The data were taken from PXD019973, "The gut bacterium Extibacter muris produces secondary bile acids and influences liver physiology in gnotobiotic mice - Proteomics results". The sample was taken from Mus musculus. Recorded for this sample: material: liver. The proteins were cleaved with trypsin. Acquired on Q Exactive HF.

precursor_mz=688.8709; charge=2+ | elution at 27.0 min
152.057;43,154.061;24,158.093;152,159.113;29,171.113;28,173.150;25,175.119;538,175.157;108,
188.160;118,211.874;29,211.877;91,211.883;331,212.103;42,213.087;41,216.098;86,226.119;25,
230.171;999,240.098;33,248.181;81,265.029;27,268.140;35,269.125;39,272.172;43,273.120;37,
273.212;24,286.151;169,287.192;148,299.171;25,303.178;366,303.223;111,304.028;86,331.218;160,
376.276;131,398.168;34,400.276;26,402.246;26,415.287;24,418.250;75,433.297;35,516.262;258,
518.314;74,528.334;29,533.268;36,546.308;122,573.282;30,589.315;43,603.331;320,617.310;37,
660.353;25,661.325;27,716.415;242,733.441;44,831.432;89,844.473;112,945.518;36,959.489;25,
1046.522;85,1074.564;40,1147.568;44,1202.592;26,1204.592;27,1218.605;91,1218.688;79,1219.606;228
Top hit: (tmt)-TSQGLQTEQR
Posterior probability: 0.99
Mods: a TMT 6/10/11-plex tag on the N-terminus; Elemental formula: C53[13C]4H98N17[15N]O21; Calculated mass: 1375.7258 Da; Source protein: Complement C3 (C3, P01027); Organism: Mus musculus
Annotation:
158.093  y1-NH3
171.113  internal GL
175.119  y1
216.098  internal SQ
230.171  tag ion
273.120  internal SQG
286.151  y2-NH3
299.171  internal QGL
303.178  y2
303.223  a1
331.218  b1
418.250  b2
518.314  a3
533.268  y4
546.308  b3
603.331  b4
661.325  y5
716.415  b5
831.432  y7
844.473  b6
945.518  b7
959.489  y8
1046.522  y9
1074.564  b8